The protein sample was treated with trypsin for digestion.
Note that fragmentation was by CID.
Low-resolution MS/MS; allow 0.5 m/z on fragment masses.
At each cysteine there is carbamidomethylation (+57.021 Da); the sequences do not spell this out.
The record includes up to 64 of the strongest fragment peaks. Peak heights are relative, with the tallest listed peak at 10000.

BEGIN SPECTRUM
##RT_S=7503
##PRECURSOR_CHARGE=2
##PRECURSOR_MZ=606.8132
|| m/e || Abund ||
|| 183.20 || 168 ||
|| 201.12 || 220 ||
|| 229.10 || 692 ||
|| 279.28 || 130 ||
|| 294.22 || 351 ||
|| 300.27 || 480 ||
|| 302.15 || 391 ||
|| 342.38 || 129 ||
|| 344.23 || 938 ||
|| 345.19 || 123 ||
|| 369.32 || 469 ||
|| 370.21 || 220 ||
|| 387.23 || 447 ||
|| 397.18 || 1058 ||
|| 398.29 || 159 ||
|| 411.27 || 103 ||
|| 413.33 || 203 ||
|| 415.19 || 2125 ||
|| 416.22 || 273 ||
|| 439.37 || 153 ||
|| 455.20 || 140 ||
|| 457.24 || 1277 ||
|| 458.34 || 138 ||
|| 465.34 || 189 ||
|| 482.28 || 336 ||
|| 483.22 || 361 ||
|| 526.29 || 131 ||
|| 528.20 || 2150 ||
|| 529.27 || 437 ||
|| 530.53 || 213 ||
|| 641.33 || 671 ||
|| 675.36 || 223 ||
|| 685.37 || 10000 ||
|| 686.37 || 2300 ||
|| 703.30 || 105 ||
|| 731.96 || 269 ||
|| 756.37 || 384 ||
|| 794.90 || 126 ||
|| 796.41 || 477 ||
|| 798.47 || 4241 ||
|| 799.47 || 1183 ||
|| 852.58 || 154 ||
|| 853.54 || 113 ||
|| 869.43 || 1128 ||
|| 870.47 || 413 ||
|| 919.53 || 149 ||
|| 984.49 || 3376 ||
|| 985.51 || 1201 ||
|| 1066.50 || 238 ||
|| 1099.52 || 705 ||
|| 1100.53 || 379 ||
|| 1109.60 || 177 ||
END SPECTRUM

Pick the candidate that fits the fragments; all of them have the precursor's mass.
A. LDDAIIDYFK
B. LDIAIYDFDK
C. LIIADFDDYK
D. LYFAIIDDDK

Candidate A: LDDAIIDYFK. Ion matches (b and y): 15 for A, 8 for B, 5 for C and 2 for D.

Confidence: secure
Peak identities: 685.37 -> y5, 798.47 -> y6, 984.49 -> y8, 686.37 -> y5 13C, 528.20 -> b5, 415.19 -> b4, 457.24 -> y3, 985.51 -> y8 13C, 799.47 -> y6 13C, 869.43 -> y7, 397.18 -> b4-H2O, 344.23 -> b3, 1099.52 -> y9, 229.10 -> b2, 641.33 -> b6, 387.23 -> a4, 529.27 -> b5 13C, 870.47 -> y7 13C, 756.37 -> b7, 1100.53 -> y9 13C, 294.22 -> y2, 416.22 -> b4 13C, 1066.50 -> b9, 201.12 -> a2, 398.29 -> b4-H2O 13C, 458.34 -> y3 13C